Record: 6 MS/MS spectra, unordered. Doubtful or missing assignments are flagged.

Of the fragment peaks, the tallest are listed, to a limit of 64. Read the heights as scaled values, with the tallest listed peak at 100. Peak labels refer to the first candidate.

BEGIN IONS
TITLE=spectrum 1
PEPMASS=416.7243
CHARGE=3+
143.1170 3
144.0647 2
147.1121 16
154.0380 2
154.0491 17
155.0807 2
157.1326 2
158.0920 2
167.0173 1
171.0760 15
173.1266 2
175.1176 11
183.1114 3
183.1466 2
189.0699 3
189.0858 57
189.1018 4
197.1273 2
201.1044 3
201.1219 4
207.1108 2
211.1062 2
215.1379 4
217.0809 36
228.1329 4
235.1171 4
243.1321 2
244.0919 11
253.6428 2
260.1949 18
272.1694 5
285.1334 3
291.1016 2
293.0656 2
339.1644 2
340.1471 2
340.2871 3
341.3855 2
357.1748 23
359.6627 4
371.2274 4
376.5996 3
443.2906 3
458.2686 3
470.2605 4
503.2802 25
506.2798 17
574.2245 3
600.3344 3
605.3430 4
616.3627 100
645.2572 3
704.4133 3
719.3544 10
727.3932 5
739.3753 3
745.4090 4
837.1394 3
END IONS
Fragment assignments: no ion series assigned
Suggested sequence: no peptide assigned

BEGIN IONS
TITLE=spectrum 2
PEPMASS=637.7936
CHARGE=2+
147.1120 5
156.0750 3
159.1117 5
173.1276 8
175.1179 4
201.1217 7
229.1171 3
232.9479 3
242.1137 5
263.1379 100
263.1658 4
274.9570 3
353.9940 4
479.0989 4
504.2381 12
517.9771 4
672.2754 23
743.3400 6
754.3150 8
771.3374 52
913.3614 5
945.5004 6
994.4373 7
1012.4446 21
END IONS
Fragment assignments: no ion series assigned
Suggested sequence: unknown

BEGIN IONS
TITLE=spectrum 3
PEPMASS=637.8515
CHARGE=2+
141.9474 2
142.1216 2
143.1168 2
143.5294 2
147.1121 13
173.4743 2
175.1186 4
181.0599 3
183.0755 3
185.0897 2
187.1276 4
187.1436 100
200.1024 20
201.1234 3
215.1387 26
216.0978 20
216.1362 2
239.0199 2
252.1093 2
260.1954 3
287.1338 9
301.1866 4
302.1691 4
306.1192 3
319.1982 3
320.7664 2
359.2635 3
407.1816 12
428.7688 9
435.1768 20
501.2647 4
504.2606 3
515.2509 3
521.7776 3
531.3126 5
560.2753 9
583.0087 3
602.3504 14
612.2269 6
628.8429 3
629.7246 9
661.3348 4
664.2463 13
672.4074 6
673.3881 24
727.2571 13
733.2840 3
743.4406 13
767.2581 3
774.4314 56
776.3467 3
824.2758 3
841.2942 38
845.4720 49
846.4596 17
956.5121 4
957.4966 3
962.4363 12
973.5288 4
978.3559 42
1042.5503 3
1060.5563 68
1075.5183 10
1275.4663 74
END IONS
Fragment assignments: no ion series assigned
Suggested sequence: none found

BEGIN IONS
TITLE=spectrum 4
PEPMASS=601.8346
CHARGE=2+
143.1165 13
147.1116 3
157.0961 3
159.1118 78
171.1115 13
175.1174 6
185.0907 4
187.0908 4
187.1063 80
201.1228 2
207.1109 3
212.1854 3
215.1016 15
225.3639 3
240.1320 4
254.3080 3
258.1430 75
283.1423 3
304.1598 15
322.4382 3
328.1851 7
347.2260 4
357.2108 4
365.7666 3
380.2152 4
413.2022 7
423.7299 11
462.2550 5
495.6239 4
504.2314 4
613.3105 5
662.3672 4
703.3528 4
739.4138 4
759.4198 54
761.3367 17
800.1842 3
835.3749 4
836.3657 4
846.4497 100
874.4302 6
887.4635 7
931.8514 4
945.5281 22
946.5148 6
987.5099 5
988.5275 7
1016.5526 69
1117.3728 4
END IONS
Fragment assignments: no ion series assigned
Suggested sequence: unidentified

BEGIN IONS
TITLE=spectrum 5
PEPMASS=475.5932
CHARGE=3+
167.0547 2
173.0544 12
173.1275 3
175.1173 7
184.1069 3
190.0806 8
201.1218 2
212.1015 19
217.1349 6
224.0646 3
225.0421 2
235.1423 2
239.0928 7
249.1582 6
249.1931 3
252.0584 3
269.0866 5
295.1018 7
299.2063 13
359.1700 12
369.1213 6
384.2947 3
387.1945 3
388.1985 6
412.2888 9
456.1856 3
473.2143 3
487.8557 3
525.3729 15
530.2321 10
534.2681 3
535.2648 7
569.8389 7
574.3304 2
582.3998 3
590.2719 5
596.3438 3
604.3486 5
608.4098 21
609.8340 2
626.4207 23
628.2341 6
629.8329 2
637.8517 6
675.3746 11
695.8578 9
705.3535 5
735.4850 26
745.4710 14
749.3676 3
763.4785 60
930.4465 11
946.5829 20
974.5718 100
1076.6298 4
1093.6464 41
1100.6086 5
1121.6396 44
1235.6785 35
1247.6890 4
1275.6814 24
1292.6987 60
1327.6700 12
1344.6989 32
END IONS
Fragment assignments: no ion series assigned
Suggested sequence: unidentified

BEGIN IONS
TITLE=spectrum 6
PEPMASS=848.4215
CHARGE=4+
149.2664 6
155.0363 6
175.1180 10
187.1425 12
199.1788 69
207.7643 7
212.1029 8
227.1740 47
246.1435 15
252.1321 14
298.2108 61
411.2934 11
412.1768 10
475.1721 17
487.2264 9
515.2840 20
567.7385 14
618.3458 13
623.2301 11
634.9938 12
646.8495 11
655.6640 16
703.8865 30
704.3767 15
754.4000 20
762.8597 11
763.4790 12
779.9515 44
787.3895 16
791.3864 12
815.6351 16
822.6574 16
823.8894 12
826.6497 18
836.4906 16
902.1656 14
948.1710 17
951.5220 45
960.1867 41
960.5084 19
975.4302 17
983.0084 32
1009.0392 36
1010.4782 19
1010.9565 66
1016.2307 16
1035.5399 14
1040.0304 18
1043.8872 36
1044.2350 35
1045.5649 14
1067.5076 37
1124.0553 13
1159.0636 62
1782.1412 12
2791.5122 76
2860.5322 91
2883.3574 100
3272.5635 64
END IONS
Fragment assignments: no ion series assigned
Suggested sequence: no reliable match

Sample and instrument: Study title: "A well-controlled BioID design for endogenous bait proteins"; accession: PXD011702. Sample source (organism): Homo sapiens. Enzyme used for proteolysis: trypsin. Acquisition instrument: Q Exactive. Processing: isotope clusters collapsed and converted to charge 1; other peaks left as measured.